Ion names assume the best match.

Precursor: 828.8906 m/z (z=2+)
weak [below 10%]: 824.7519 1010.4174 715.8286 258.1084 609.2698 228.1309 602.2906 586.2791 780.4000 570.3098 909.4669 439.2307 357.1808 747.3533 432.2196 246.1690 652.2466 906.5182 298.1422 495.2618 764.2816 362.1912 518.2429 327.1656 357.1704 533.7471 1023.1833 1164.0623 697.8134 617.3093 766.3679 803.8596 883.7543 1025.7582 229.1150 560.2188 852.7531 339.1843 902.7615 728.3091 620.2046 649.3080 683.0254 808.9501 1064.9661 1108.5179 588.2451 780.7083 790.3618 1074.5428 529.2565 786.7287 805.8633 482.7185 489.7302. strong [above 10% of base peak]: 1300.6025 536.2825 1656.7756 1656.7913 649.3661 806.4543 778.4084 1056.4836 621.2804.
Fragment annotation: y3 439.2307, y4 536.2825, y5 649.3661, y6 778.4084, y8 1056.4836, y10 1300.6025, b3 228.1309, b4 357.1808, p 1656.7756, internal PFM(ox)ME 652.2466
Rank 1: GAVEPFM(ox)MELPTYR
Conf.: 55%
Close rivals: GAVEPFMM(ox)ELPTYR, probability 45%
Too few site-determining ions to place the modification firmly.
Precursor neutral mass: 1655.767 Da

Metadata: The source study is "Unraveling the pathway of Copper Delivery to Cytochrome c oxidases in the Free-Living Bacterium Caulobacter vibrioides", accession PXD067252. Derived from Caulobacter vibrioides NA1000. The sample: strain: NA1000; material: whole cells. Proteins were digested with trypsin. Data acquired on timsTOF Pro.